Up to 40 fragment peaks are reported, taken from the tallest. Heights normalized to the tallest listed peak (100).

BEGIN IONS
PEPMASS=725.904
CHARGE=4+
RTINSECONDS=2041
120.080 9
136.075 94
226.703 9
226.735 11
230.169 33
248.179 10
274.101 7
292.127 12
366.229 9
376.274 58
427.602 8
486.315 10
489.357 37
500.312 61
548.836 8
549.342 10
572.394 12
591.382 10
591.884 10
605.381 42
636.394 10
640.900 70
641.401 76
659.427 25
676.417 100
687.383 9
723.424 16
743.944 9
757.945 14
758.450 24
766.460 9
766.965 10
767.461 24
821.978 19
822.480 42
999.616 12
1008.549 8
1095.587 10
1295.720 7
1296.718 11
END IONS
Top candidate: [+229.1629]-DK[+229.1629]SPLPIAAYQVSGEYSM[+15.9949]IK[+229.1629] 99%
Modified residues: a TMT 6/10/11-plex tag on the N-terminus, a TMT 6/10/11-plex tag on K2, oxidation on M18 and a TMT 6/10/11-plex tag on K20
Formula: C123[13C]12H217N26[15N]3O38S
Monoisotopic mass: 2899.5974 Da
Matched intensity: 83%
Backbone bonds with an ion: 11 of 19
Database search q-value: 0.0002
Fragment assignments: 136.075 is immonium Y | 230.169 is tag ion | 274.101 is SGE internal | 292.127 is YQ internal | 376.274 is y1 | 489.357 is y2 | 500.312 is b5^2+ | 548.836 is b6^2+ | 549.342 is b6^2+ 13C | 572.394 is y3-64 | 605.381 is b7^2+ | 636.394 is y3 | 640.900 is b8^2+ | 641.401 is b8^2+ 13C | 659.427 is y4-64 | 676.417 is b9^2+ | 723.424 is y4 | 757.945 is b10^2+ | 758.450 is b10^2+ 13C | 821.978 is b11^2+ | 822.480 is y5-64 | 999.616 is b5 | 1008.549 is y7-64 | 1095.587 is y8-64

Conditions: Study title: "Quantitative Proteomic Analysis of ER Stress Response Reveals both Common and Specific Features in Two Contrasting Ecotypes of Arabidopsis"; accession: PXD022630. Sample from Arabidopsis thaliana. Recorded for this sample: material: whole seedlings. Enzyme used for proteolysis: trypsin. Acquired on Q Exactive with HCD.